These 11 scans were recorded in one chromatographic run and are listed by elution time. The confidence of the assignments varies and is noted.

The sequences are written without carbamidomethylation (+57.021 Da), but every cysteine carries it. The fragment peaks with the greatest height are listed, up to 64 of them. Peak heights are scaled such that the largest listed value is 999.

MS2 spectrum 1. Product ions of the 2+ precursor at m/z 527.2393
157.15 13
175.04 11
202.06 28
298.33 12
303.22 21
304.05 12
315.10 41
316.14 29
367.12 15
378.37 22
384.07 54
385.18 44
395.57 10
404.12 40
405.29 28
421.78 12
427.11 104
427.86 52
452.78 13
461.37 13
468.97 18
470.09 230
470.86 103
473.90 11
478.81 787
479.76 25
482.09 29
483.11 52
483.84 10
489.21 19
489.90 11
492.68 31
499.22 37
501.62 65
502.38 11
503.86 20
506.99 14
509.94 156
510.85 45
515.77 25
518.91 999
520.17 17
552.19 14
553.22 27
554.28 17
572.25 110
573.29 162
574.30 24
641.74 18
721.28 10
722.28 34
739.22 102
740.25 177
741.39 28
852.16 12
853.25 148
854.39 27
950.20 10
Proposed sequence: NSLS(ph)PATQR (98%)
Explained intensity: 19%
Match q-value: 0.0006
Measured neutral mass: 1052.464 Da
Order not fixed by the main ion series: P5-A6
Peaks accounted for: 175.04 = y1, 202.06 = b2, 303.22 = y2, 315.10 = b3, 384.07 = b4-98, 404.12 = y3, 427.11 = y7^2, 470.09 = y8^2, 482.09 = b4, 552.19 = b6-98, 572.25 = y5, 722.28 = y6-17, 739.22 = y6

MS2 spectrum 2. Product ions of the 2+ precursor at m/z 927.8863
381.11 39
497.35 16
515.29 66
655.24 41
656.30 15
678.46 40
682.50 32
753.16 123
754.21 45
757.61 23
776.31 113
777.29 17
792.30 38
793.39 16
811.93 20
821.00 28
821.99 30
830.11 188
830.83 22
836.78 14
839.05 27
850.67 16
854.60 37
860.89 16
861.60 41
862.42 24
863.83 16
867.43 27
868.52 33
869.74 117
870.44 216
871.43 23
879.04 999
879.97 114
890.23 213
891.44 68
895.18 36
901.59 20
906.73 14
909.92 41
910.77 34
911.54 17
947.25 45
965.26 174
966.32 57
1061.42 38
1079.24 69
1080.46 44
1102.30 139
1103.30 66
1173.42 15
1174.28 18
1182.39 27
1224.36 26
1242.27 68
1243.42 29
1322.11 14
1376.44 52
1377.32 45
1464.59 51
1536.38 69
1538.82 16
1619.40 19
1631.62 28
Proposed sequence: SHSS(ph)PSLNPDAS(ph)PVTAK (55%); SHS(ph)SPSLNPDAS(ph)PVTAK (20%); S(ph)HSSPSLNPDAS(ph)PVTAK (15%)
Measured neutral mass: 1853.758 Da
Peaks accounted for (first sequence): 381.11 = b4-98, 515.29 = y5, 655.24 = y7-98, 656.30 = y7-98 isotope, 753.16 = y7, 754.21 = y7 isotope, 776.31 = b7, 777.29 = b7 isotope, 792.30 = b8-98, 793.39 = b8-98 isotope, 867.43 = y9-98, 879.04 = parent-98^2, 890.23 = b8, 947.25 = y9-18, 965.26 = y9, 966.32 = y9 isotope, 1061.42 = y10-18, 1079.24 = y10, 1102.30 = b10, 1103.30 = b10 isotope, 1242.27 = b12-98, 1243.42 = b12-98 isotope, 1376.44 = y13, 1377.32 = y13 isotope, 1536.38 = b14

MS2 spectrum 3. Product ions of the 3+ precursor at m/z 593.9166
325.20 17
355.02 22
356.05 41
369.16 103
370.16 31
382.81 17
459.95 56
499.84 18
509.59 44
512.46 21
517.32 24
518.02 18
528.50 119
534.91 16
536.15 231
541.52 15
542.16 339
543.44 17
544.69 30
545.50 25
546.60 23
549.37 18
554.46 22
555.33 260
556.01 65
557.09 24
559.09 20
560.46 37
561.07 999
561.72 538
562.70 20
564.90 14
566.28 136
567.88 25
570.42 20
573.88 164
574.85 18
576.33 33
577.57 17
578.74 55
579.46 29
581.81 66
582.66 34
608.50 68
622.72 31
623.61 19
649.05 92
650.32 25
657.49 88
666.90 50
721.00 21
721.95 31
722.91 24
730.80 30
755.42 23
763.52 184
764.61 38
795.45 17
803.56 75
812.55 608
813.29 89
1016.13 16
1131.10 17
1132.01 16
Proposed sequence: GVYQKAS(ph)DSDLS(ph)PPR (90%); GVYQKASDS(ph)DLS(ph)PPR (10%)
Explained intensity: 61%
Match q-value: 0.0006
Measured neutral mass: 1778.728 Da
Order not fixed by the main ion series: G1-V2, A6-D10, P13-R15
Peaks accounted for (first sequence): 369.16 = y3, 370.16 = y3 isotope, 459.95 = b9-98^2, 517.32 = b10-98^2, 536.15 = y4, 542.16 = y13^3, 561.07 = parent-98^3, 566.28 = b10^2, 573.88 = b11-98^2, 576.33 = b5, 622.72 = b11^2, 649.05 = y5, 657.49 = b12-98^2, 666.90 = y11^2, 730.80 = y12^2, 763.52 = y13-98^2, 812.55 = y13^2, 813.29 = y14-98^2

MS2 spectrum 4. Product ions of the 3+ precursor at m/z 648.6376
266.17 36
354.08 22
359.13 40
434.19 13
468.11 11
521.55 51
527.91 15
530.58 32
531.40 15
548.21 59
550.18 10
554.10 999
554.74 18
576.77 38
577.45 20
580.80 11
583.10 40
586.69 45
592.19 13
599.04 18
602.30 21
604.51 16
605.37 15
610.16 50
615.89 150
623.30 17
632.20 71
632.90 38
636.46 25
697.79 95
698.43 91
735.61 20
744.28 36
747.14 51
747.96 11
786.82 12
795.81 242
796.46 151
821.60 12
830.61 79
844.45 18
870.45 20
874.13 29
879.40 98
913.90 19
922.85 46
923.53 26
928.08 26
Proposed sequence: VSS(ph)PVLETVQQRT(ph)PSR (75%); VSS(ph)PVLET(ph)VQQRTPSR (10%); VSS(ph)PVLETVQQRTPS(ph)R (5%)
Measured neutral mass: 1942.891 Da
Peaks accounted for (first sequence): 354.08 = b3, 359.13 = y3, 554.10 = y14-98^3, 576.77 = y9^2, 697.79 = y11^2, 744.28 = b13-98^2, 795.81 = y13^2, 830.61 = y14-98^2, 874.13 = y15-98^2, 879.40 = y14^2, 922.85 = y15^2

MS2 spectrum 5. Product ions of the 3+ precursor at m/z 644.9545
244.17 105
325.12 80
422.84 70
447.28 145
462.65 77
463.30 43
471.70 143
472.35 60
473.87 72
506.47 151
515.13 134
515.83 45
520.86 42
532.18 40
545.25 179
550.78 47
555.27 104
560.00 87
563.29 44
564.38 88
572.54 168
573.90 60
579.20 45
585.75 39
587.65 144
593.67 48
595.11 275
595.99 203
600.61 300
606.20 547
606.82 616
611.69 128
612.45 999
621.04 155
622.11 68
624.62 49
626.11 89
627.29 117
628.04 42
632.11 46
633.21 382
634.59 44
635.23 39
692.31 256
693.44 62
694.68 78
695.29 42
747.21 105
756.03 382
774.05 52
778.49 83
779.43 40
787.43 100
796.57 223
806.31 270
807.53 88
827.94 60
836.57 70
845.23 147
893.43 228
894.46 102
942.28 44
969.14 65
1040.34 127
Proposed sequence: GPST(ph)PKS(ph)PGASNFSTLPK (55%); GPS(ph)TPKS(ph)PGASNFSTLPK (40%)
Measured neutral mass: 1931.842 Da
Peaks accounted for (first sequence): 244.17 = y2, 325.12 = b4-98, 447.28 = y8^2, 515.13 = b11-98^2, 520.86 = b10^2, 545.25 = y5, 550.78 = y11-18^2, 555.27 = b11-18^2, 560.00 = y11^2, 564.38 = b11^2, 572.54 = b12-98^2, 612.45 = parent-98^3, 621.04 = b12^2, 626.11 = y17^3, 692.31 = y6, 693.44 = y6 isotope, 694.68 = b13^2, 756.03 = y14^2, 796.57 = b16-98^2, 806.31 = y7, 845.23 = b16^2 or b17-98^2, 893.43 = y8, 894.46 = y8 isotope, 942.28 = b10-98, 1040.34 = b10

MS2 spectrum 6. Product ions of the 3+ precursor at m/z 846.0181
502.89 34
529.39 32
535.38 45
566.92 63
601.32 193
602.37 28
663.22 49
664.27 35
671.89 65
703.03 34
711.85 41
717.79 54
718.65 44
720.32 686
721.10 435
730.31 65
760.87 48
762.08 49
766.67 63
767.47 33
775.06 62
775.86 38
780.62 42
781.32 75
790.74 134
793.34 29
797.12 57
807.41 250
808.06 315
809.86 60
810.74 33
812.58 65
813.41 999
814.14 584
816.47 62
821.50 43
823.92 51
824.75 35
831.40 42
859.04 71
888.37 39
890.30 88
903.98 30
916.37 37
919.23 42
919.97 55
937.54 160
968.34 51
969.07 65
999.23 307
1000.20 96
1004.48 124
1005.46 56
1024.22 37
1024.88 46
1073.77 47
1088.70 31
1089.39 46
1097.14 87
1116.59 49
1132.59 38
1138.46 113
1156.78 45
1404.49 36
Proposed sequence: SHPCT(ph)PVGT(ph)PPLQNCEPIESR (60%); S(ph)HPCTPVGT(ph)PPLQNCEPIESR (35%)
Measured neutral mass: 2535.032 Da
Peaks accounted for (first sequence): 601.32 = y5, 602.37 = y5 isotope, 663.22 = b5, 671.89 = y11^2, 717.79 = b13-98^2, 720.32 = y12^2, 730.31 = y6, 775.06 = b14-98^2, 790.74 = y14-98^2, 813.41 = parent-98^3, 823.92 = b14^2, 890.30 = y7, 903.98 = b15^2, 916.37 = b8, 919.23 = b16-98^2, 937.54 = y16^2, 999.23 = b9-98, 1000.20 = b9-98 isotope, 1004.48 = y8, 1005.46 = y8 isotope, 1097.14 = b9, 1404.49 = b12

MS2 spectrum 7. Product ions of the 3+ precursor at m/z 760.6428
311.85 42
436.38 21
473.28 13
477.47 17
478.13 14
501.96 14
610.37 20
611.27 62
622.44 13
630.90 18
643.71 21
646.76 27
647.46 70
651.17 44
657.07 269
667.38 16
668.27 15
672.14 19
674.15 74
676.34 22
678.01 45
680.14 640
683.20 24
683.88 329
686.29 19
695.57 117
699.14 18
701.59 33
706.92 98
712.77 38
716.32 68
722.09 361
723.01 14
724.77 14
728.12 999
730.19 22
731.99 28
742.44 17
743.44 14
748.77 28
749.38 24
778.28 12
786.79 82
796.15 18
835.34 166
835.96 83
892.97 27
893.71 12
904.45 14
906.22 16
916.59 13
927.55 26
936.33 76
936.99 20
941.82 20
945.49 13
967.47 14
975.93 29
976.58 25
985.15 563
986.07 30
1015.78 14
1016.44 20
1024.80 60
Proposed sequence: SGS(ph)PSDNS(ph)GAEEMEVSLAKPK (55%); S(ph)GSPSDNS(ph)GAEEMEVSLAKPK (20%); SGSPS(ph)DNS(ph)GAEEMEVSLAKPK (20%)
Measured neutral mass: 2278.907 Da
Peaks accounted for (first sequence): 436.38 = y8^2, 611.27 = b6, 657.07 = y18^3, 680.14 = y19-98^3, 728.12 = parent-98^3, 786.79 = y15-98^2, 835.34 = y15^2, 892.97 = y16^2, 985.15 = y18^2

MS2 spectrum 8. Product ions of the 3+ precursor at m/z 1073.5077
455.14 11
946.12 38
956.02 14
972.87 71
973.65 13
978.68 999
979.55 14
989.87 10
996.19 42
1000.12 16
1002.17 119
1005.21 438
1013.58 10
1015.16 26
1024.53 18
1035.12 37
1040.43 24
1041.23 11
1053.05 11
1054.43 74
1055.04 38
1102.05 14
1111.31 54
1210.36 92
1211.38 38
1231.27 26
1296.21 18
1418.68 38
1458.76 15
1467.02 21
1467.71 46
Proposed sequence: DVAPPMEEEIVPGNDTTS(ph)PKETETTLPIK (30%); DVAPPMEEEIVPGNDTTSPKETETT(ph)LPIK (5%); DVAPPMEEEIVPGNDTTSPKETET(ph)TLPIK (5%); DVAPPMEEEIVPGNDTTSPKET(ph)ETTLPIK (5%)
Measured neutral mass: 3217.501 Da
Peaks accounted for (first sequence): 978.68 = y26^3, 1002.17 = y27^3, 1005.21 = y18^2, 1035.12 = y28^3, 1054.43 = y19^2, 1210.36 = b11, 1211.38 = b11 isotope, 1231.27 = y22-18^2, 1467.02 = y26^2

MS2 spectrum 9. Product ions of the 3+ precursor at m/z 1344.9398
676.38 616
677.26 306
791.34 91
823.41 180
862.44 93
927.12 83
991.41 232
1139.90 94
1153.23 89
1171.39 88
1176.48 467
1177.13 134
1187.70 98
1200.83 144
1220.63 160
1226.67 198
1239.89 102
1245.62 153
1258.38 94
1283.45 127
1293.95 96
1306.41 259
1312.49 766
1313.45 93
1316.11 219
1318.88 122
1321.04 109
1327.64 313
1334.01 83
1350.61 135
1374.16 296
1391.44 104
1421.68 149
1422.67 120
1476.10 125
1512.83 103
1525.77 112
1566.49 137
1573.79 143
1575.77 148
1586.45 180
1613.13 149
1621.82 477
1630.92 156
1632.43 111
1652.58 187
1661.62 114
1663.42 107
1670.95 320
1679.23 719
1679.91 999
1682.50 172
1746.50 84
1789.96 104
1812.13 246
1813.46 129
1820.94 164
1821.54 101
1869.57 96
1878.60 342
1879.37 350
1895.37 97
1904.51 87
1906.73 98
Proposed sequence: NSGPVSEVNTGFS(ph)PEVKEELNGSFLNQTEADPSVDMK (90%)
Explained intensity: 43%
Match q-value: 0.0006
Measured neutral mass: 4031.798 Da
Order not fixed by the main ion series: N1-V5, E7-V8, N9-L20, N21-F24, Q27-T28, P32-V34, M36-K37
Peaks accounted for: 676.38 = y6, 677.26 = y6 isotope, 791.34 = y7, 862.44 = y8, 927.12 = y17^2, 991.41 = y9, 1171.39 = b23-98^2 or b12-18, 1176.48 = b22^2 or y21^2, 1220.63 = y11, 1293.95 = b24^2, 1312.49 = parent-98^3, 1350.61 = b25^2, 1512.83 = b28-18^2, 1586.45 = b29^2, 1621.82 = b30^2, 1632.43 = y29^2, 1679.23 = b31^2, 1746.50 = y31^2, 1789.96 = y32^2, 1820.94 = b34^2, 1869.57 = b35-18^2, 1878.60 = b35^2

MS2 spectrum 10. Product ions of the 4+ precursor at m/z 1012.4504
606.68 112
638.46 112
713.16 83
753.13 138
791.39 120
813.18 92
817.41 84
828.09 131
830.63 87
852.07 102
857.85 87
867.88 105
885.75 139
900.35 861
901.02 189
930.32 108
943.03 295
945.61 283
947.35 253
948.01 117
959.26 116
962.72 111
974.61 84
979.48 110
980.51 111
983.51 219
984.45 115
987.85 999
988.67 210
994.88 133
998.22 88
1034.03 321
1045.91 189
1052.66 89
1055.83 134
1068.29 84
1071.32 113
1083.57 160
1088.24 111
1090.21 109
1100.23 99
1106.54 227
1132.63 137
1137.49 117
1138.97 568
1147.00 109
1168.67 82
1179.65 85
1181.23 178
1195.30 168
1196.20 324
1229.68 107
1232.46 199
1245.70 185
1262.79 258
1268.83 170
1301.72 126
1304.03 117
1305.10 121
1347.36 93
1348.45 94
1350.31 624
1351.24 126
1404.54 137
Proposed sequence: MDTGEVSDIGSQGAPIVLS(ph)DS(ph)EEEEMIILEPEKNPK (90%)
Explained intensity: 33%
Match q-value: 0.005
Measured neutral mass: 4045.772 Da
Order not fixed by the main ion series: M1-I9, G10-A14, I16-E24, E25-K36
Peaks accounted for: 900.35 = y22^3, 930.32 = b9-18, 987.85 = parent-98^4, 1034.03 = y27^3, 1138.97 = y18^2 or y30^3, 1301.72 = y21^2, 1304.03 = b24^2, 1348.45 = b14, 1350.31 = y22^2

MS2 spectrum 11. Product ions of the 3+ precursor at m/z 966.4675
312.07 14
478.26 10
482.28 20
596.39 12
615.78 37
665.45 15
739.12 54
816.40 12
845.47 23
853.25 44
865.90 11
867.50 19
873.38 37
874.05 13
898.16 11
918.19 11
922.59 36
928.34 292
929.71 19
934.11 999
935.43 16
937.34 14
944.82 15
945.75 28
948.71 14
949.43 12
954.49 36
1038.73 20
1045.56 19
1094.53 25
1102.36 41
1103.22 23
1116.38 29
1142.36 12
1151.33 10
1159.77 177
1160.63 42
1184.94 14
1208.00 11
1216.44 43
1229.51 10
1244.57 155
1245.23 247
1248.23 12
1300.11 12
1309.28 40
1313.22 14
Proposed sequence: S(ph)LEGLNQELEEVFVKEQGEEELLR (99%)
Explained intensity: 57%
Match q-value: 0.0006
Measured neutral mass: 2896.381 Da
Order not fixed by the main ion series: S1-L2, N6-V12, F13-V14, K15-Q17, G18-R24
Peaks accounted for: 482.28 = b5-98, 615.78 = y10^2, 739.12 = y12^2, 845.47 = y7, 873.38 = y22^3, 934.11 = parent-98^3, 1159.77 = y19^2, 1216.44 = y20^2, 1244.57 = y21^2, 1309.28 = y22^2

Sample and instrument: Taxon: Mus musculus. Part of a tissue atlas of mouse protein expression and phosphorylation across nine tissues. These runs hold brain protein expression profiled by GeLC-MS, with 12 gel slices, and testis phosphoproteome profiled by SCX fractionation and IMAC enrichment, with 12 fractions each injected twice. Conditions of this sample: run type: fraction series; material: testis; extract: phosphopeptides, SCX-IMAC enrichment; fraction: 5. Digested with trypsin. Instrument used: LTQ Orbitrap. Fragmentation used: CID. Fragment masses are of low resolution, good to about 0.5 m/z.